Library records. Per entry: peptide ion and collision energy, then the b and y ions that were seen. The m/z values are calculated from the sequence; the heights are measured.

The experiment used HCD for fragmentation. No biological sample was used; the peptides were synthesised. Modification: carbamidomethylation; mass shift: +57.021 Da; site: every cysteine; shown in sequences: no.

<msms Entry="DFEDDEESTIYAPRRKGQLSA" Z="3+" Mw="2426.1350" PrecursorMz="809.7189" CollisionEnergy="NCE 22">
<productMz>263.103 392.145 507.172 542.323 623.854 730.920 774.436 838.958 903.479 960.992 1018.506 1083.027</productMz>
<intensity>495 117 78 62 85 91 354 310 215 430 875 1000</intensity>
<label>"b2" "b3" "b4" "y10^2+" "y11^2+" "y13^2+" "y14^2+" "y15^2+" "y16^2+" "y17^2+" "y18^2+" "y19^2+"</label>
</msms>

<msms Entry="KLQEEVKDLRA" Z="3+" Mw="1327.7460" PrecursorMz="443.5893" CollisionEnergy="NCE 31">
<productMz>242.186 246.156 301.685 351.219 359.240 370.245 415.740 474.267 480.261 485.764 499.287 542.306 544.291 600.833 602.362 628.330 701.430 727.398 830.473 959.516 1087.574</productMz>
<intensity>38 35 193 233 1000 39 33 839 100 50 83 7 244 610 509 156 183 58 125 220 14</intensity>
<label>"b2" "y2" "y5^2+" "y6^2+" "y3" "b3" "y7^2+" "y4" "y8^2+" "b8^2+" "b4" "b9^2+" "y9^2+" "y10^2+" "y5" "b5" "y6" "b6" "y7" "y8" "y9"</label>
</msms>

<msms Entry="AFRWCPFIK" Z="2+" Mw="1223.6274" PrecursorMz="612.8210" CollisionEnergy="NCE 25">
<productMz>147.113 219.113 260.197 361.166 375.214 407.265 409.692 483.226 503.768 504.318 539.768 561.293 577.302 664.349 721.324 818.377 850.428 965.445 1078.529</productMz>
<intensity>791 34 460 114 103 31 254 709 39 327 328 36 34 68 496 32 105 1000 895</intensity>
<label>"y1" "b2" "y2" "b5^2+" "b3" "y3" "b6^2+" "b7^2+" "y7^2+" "y4" "b8^2+" "b4" "y8^2+" "y5" "b5" "b6" "y6" "b7" "b8"</label>
</msms>

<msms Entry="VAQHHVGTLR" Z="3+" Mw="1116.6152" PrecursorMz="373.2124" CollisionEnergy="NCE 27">
<productMz>171.113 175.119 287.148 288.203 299.171 336.682 341.703 389.251 410.233 436.230 446.272 474.262 509.781 545.341 573.289 682.399 819.458</productMz>
<intensity>100 85 26 20 7 8 265 39 676 15 487 34 1000 373 102 550 162</intensity>
<label>"b2" "y1" "b5^2+" "y2" "b3" "b6^2+" "y6^2+" "y3" "y7^2+" "b4" "y4" "y8^2+" "y9^2+" "y5" "b5" "y6" "y7"</label>
</msms>

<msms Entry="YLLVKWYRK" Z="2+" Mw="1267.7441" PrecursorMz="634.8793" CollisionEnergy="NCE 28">
<productMz>147.113 277.155 303.214 390.239 440.264 466.277 489.307 496.806 553.348 652.357 780.452 879.520 992.604</productMz>
<intensity>345 1000 86 670 137 153 96 684 320 684 977 706 744</intensity>
<label>"y1" "b2" "y2" "b3" "y6^2+" "y3" "b4" "y7^2+" "y8^2+" "y4" "y5" "y6" "y7"</label>
</msms>

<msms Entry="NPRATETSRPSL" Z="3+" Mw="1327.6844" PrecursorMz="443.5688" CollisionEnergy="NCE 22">
<productMz>132.102 212.103 219.134 220.124 270.648 280.164 316.187 330.687 335.169 368.204 385.693 395.209 439.241 445.733 472.288 481.251 507.260 540.289 559.320 599.302 607.828 660.367 669.331 770.379 789.410</productMz>
<intensity>108 14 19 28 139 31 167 327 292 15 149 19 60 18 135 34 180 159 892 365 864 1000 344 22 219</intensity>
<label>"y1" "b2" "y2" "b4^2+" "b5^2+" "y5^2+" "y3" "y6^2+" "b6^2+" "b3" "b7^2+" "y7^2+" "b4" "y8^2+" "y4" "y9^2+" "b9^2+" "b5" "y5" "b11^2+" "y11^2+" "y6" "b6" "b7" "y7"</label>
</msms>

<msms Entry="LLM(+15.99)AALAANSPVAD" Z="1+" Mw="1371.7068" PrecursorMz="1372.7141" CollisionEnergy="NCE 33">
<productMz>227.175 374.211 401.203 445.248 488.235 516.285 629.369 700.406 744.352 771.443 972.518</productMz>
<intensity>75 245 493 323 77 1000 474 330 39 144 55</intensity>
<label>"b2" "b3" "y4" "b4" "y5" "b5" "b6" "b7" "y8" "b8" "b10"</label>
</msms>

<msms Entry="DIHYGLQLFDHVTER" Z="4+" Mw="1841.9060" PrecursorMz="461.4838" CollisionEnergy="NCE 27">
<productMz>175.119 229.118 301.815 304.162 321.172 339.510 350.177 366.177 378.685 382.196 405.209 414.206 452.220 504.278 508.762 529.241 538.939 572.791 586.262 641.337 657.844 699.346 756.363 827.405 903.432</productMz>
<intensity>110 13 39 39 384 34 40 199 276 21 248 48 847 245 1000 68 68 96 772 182 16 379 252 158 109</intensity>
<label>"y1" "b2" "y7^3+" "y2" "y5^2+" "y8^3+" "b6^2+" "b3" "y6^2+" "y9^3+" "y3" "b7^2+" "y7^2+" "y4" "y8^2+" "b4" "y13^3+" "y9^2+" "b5" "y5" "y11^2+" "b6" "y6" "b7" "y7"</label>
</msms>

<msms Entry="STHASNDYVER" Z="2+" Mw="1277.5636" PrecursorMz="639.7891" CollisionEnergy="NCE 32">
<productMz>175.119 189.087 326.146 397.183 477.220 545.749 566.293 596.273 713.285 795.363 882.395 953.432 1090.491</productMz>
<intensity>184 109 246 149 120 1000 247 97 37 114 842 995 92</intensity>
<label>"y1" "b2" "b3" "b4" "y8^2+" "y9^2+" "y4" "y10^2+" "b7" "y6" "y7" "y8" "y9"</label>
</msms>